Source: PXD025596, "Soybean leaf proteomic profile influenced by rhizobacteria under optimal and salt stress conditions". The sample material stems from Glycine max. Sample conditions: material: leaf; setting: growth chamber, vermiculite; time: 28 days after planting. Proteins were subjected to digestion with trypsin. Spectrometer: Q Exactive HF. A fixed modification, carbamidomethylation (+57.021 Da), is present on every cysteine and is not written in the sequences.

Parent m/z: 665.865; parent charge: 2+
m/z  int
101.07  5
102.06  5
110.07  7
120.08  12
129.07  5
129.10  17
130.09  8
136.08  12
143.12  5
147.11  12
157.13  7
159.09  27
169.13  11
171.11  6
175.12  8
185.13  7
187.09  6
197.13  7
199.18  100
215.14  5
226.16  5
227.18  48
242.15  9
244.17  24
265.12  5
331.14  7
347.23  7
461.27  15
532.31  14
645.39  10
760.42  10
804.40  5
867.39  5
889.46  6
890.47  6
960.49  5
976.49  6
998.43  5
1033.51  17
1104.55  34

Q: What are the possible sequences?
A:
- LLAGSEDLANSLK: 0.99

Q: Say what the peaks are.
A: 199.18 (a2), 227.18 (b2), 1104.55 (y11), 1033.51 (y10), 129.10 (y1-H2O), 461.27 (y4), 532.31 (y5), 147.11 (y1), 645.39 (y6), 760.42 (y7), 242.15 (int(LAG)), 130.09 (y1-NH3), 157.13 (int(LA-CO)), 347.23 (y3), 185.13 (int(LA)), 976.49 (y9), 890.47 (y8 M+1), 889.46 (y8), 102.06 (E immonium), 101.07 (int(AG-CO)), 129.07 (int(AG))

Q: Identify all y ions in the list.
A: y1, y3, y4, y5, y6, y7, y8, y9, y10 and y11.

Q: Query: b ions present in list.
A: b2.

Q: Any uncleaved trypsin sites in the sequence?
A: Zero missed sites.

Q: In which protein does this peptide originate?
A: Ureidoglycolate hydrolase (LOC100797579, I1LC96), residues 187 to 199; number of other genes with the same peptide: 2.